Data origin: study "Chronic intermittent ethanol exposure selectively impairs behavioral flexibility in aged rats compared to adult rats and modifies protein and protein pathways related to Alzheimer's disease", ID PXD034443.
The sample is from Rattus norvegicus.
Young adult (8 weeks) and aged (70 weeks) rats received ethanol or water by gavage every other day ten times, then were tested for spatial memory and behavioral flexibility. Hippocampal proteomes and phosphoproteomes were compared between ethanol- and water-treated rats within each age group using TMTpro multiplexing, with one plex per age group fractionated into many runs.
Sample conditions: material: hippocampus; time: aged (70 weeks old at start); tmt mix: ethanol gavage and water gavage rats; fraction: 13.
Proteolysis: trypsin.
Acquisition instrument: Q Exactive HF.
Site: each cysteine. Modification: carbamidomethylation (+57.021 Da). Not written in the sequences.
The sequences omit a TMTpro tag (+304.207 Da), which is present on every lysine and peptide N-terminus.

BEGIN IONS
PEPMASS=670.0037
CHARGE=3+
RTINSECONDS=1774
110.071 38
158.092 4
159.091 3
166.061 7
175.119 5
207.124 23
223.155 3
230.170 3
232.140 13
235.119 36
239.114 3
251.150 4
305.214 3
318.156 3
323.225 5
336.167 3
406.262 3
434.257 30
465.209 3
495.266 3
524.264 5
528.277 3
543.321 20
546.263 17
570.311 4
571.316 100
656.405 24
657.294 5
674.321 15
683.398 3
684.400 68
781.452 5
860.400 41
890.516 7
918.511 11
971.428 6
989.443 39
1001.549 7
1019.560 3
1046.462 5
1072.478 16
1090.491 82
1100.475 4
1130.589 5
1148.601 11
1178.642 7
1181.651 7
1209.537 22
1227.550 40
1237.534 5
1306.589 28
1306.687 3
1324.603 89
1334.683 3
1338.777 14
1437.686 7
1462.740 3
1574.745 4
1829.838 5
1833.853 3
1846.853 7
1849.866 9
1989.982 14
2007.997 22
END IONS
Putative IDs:
* EHLPHTEWQGQEGR - 99%
Modified residues: only the fixed ones | Calculated mass: 2006.9883 Da | Precursor error: +0.5 ppm | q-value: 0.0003 | Protein's organism: Rattus norvegicus | Measured neutral mass: 2006.989 Da
Peaks accounted for:
110.07  immonium H
158.09  y1-NH3
159.09  immonium W
175.12  y1
207.12  internal PH-CO
223.16  internal HL-CO
232.14  y2
235.12  internal PH
239.11  internal HT
251.15  internal HL
305.21  tag ion
318.16  internal PHT-H2O
336.17  internal PHT
406.26  a1
434.26  b1
465.21  internal PHTE
543.32  a2
546.26  y5
571.32  b2
656.41  a3
657.29  y6-NH3
674.32  y6
684.40  b3
781.45  b4
860.40  y7
890.52  a5
918.51  b5
971.43  y8-H2O
989.44  y8
1001.55  b6-H2O
1019.56  b6
1072.48  y9-H2O
1090.49  y9
1130.59  b7-H2O
1148.60  b7
1209.54  y10-H2O
1227.55  y10
1306.59  y11-H2O
1306.69  a8
1324.60  y11
1334.68  b8
1437.69  y12
1462.74  b9
1574.75  y13
2008.00  precursor